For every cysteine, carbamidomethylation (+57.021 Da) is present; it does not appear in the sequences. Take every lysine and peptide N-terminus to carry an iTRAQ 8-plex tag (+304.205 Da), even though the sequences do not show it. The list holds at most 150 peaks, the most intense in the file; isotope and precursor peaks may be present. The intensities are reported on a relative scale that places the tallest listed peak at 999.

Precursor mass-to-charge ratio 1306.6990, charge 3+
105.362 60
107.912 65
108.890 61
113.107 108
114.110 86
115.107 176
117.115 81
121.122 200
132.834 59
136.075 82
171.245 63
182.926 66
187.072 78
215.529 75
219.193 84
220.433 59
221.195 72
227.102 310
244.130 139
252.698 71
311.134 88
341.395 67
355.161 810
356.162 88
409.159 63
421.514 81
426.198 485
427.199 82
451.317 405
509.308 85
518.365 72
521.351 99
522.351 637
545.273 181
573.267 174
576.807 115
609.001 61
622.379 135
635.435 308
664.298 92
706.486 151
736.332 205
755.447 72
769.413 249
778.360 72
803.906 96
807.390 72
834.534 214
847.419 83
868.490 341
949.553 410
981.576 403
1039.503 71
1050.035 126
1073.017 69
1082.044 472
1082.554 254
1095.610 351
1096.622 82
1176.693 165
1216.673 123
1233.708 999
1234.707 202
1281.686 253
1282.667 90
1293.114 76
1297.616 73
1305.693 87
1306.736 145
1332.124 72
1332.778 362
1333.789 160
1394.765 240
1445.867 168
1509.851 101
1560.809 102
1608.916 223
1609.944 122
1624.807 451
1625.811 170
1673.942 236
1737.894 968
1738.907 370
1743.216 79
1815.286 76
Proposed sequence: GFLM(ox)VLNGELDDLPEQAFYLVGNIDQAIAK, very strong
Elemental formula: C164[13C]14H281N41[15N]2O53S
Calculated monoisotopic mass: 3917.0746 Da
Precursor error: +0.1 ppm
Intensity explained: 73%
Bonds covered: 21 of 29
Protein: ATP synthase subunit beta, chloroplastic (atpB, A0T0D2)
Species: Phaeodactylum tricornutum
Order not fixed by the main ion series: G1-F2, G8-E9, P14-F18, N23-I24
Ion assignments: reporter at 113.11, reporter at 114.11, reporter at 115.11, reporter at 117.12, reporter at 121.12, immonium Y at 136.08, int(GE) at 187.07, int(PE) at 227.10, int(PEQ) at 355.16, int(PEQ) iso1 at 356.16, int(PEQA) at 426.20, int(PEQA) iso1 at 427.20, y1 at 451.32, b2 at 509.31, y2 at 522.35, int(PEQAF) at 573.27, b3 at 622.38, y3 at 635.44, y4 at 706.49, int(PEQAFY) at 736.33, b4 at 769.41, y5 at 834.53, b5 at 868.49, y6 at 949.55, b6 at 981.58, b7 at 1095.61, b7 iso1 at 1096.62, y8 at 1176.69, y9-NH3 at 1216.67, y9 at 1233.71, y9 iso1 at 1234.71, b9 at 1281.69, y10 at 1332.78, y10 iso1 at 1333.79, b10 at 1394.77, y11 at 1445.87, b12-CH4SO at 1560.81, y12 at 1608.92, b12 at 1624.81, b12 iso1 at 1625.81, b13 at 1737.89, b13 iso1 at 1738.91

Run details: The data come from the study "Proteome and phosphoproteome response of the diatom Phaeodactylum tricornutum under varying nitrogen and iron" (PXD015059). The sample was obtained from Phaeodactylum tricornutum. The sample: material: cells. Enzyme used for proteolysis: trypsin. What were the spectra measured on? LTQ Orbitrap Velos.